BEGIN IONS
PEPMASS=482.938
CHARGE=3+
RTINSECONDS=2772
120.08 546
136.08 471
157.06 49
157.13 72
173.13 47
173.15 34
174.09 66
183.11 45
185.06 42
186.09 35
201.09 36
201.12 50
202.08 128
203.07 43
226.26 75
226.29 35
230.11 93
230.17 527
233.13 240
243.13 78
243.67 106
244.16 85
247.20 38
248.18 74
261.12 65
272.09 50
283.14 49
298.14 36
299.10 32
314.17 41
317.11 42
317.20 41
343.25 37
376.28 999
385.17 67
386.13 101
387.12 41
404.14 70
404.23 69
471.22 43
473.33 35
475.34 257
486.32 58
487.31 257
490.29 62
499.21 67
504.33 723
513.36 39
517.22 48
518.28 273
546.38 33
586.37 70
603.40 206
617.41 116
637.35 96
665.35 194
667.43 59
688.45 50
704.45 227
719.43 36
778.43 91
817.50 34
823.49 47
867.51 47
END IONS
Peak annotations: 174.09 = a2 | 185.06 = b2-NH3 | 202.08 = b2 | 230.17 = whole tag | 244.16 = y2-NH3^2 | 299.10 = b3-H2O | 314.17 = int. LEA | 317.11 = b3 | 376.28 = y1 | 386.13 = b4-H2O | 404.14 = b4 | 486.32 = y2-H2O | 487.31 = y2-NH3 | 499.21 = b5-H2O | 504.33 = y2 | 517.22 = b5 | 617.41 = y3 | 688.45 = y4 | 817.50 = y5
ID: NSDSILEAIQK[+229.1629]
Estimated confidence: very strong, 99%
Modifications: a TMT 6/10/11-plex tag on K11; Calculated monoisotopic mass: 1445.7929 Da; Intensity explained: 44%; Backbone bonds with an ion: 9 of 10; Protein match: NADH dehydrogenase [ubiquinone] flavoprotein 2, mitochondrial (NDUFV2, P19404); Residues: 144-154; Species: Homo sapiens; Precursor neutral mass: 1445.792 Da; Order taken from the database: N1-S2

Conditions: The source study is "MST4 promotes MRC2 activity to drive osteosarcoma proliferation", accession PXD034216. The specimen is from Homo sapiens. Protease used: trypsin. MS instrument: Orbitrap Fusion | fragmentation: HCD.